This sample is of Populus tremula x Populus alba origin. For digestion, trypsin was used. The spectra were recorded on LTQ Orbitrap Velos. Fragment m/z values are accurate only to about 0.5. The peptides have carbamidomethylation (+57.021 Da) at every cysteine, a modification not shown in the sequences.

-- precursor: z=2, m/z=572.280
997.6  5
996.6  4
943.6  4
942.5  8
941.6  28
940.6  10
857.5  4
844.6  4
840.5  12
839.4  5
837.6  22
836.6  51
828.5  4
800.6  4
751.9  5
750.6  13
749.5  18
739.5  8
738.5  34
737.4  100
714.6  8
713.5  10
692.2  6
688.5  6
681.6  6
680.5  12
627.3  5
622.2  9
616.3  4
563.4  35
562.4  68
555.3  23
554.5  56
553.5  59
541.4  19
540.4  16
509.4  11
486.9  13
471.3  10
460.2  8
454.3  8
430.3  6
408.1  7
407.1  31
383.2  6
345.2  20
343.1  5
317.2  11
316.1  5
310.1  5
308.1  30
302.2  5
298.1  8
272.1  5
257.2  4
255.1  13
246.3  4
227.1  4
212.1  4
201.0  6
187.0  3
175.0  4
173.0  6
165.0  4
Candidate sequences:
* M[+15.9949]CVGYSLGLK (confident)
Modified residues: oxidation on M1 | Theoretical neutral mass: 1142.5464 Da | Intensity explained: 34% | Backbone bonds with an ion: 7 of 9 | Precursor neutral mass: 1142.545 Da
Peak annotations:
y3: 317.2
y4: 430.3
y6: 680.5
y7: 737.4
y8: 836.6
y9: 996.6
b2: 308.1
b3: 407.1
b5: 627.3
b3 13C: 408.1
y6 13C: 681.6
y7 13C: 738.5
y8 13C: 837.6